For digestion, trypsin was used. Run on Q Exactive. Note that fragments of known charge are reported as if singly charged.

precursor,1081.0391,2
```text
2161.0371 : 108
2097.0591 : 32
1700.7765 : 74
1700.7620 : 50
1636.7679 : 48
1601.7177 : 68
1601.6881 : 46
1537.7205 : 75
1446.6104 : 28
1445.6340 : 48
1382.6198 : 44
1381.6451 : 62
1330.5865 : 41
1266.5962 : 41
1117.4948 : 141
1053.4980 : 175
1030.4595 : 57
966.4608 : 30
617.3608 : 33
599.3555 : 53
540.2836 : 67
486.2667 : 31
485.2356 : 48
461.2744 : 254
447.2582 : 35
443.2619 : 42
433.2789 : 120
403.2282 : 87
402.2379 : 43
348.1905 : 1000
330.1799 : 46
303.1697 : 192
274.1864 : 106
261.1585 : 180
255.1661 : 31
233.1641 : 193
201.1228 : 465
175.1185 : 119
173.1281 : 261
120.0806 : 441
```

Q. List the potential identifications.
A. SIFIVGVDNVSSQQM[Oxidation]HEVR
Estimated probability: 0.99

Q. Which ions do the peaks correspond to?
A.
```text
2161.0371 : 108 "?"
2097.0591 : 32 "?"
1700.7765 : 74 "y15"
1700.7620 : 50 "?"
1636.7679 : 48 "?"
1601.7177 : 68 "y14"
1601.6881 : 46 "?"
1537.7205 : 75 "y14-CH4SO"
1446.6104 : 28 "?"
1445.6340 : 48 "y12"
1382.6198 : 44 "?"
1381.6451 : 62 "y12-CH4SO"
1330.5865 : 41 "y11"
1266.5962 : 41 "?"
1117.4948 : 141 "y9"
1053.4980 : 175 "y9-CH4SO"
1030.4595 : 57 "y8"
966.4608 : 30 "?"
617.3608 : 33 "b6"
599.3555 : 53 "b6-H2O"
540.2836 : 67 "y4"
486.2667 : 31 "?"
485.2356 : 48 "?"
461.2744 : 254 "b4"
447.2582 : 35 "?"
443.2619 : 42 "b4-H2O"
433.2789 : 120 "a4"
403.2282 : 87 "y3"
402.2379 : 43 "?"
348.1905 : 1000 "b3"
330.1799 : 46 "b3-H2O"
303.1697 : 192 "?"
274.1864 : 106 "y2"
261.1585 : 180 "internal IF"
255.1661 : 31 "?"
233.1641 : 193 "internal IF-CO"
201.1228 : 465 "b2"
175.1185 : 119 "y1"
173.1281 : 261 "a2"
120.0806 : 441 "imm. F"
```

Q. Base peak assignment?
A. For m/z 348.1905, the assignment is b3: the first 3 residues (SIF), charge 1+.

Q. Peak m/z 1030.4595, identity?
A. Peak m/z 1030.4595 -> y8: the last 8 residues (SQQMHEVR), charge 1+.

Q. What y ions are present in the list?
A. y1, y2, y3, y4, y8, y9, y11, y12, y14 and y15.